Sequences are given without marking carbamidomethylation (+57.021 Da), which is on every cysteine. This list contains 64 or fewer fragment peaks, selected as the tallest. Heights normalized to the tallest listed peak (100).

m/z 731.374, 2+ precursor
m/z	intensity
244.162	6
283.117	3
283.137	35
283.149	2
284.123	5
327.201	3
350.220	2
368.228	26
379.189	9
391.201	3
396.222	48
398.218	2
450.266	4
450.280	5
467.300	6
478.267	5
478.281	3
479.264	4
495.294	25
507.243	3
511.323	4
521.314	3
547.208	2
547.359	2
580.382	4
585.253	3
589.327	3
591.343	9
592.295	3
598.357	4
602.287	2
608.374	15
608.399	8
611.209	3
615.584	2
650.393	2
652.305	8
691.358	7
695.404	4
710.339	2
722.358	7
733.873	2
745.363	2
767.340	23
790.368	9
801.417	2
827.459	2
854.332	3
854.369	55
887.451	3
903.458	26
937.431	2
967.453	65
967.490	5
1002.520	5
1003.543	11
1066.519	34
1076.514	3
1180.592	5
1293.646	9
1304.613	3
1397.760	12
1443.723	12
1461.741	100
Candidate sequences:
1) PANLVISDFNM[+15.9949]PK, firm
Modifications: oxidation on M11
Share of listed intensity explained: 76%
Bonds covered: 9 of 12
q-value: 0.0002
Protein match: Chemotaxis receiver domain protein cheYII (CCNA_00446, A0A0H3C4P3)
Residues: 51-63
Measured neutral mass: 1460.733 Da
Annotated peaks: 244.16 (y2) | 391.20 (y3) | 652.31 (y5) | 767.34 (y6) | 854.37 (y7) | 967.45 (y8) | 1066.52 (y9) | 1293.65 (y11) | 283.14 (b3) | 396.22 (b4) | 495.29 (b5) | 608.37 (b6) | 695.40 (b7) | 327.20 (y3-CH4SO) | 790.37 (y7-CH4SO) | 903.46 (y8-CH4SO) | 1002.52 (y9-CH4SO) | 478.27 (b5-NH3) | 591.34 (b6-NH3) | 368.23 (a4) | 580.38 (a6) | 722.36 (p-H2O++) | 1461.74 (p)

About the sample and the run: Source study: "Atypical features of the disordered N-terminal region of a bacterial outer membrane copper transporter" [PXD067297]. Species sampled: Caulobacter vibrioides NA1000. The sample: strain: NA1000; medium: PYE. The proteins underwent trypsin digestion. The mass spectrometer was timsTOF Pro.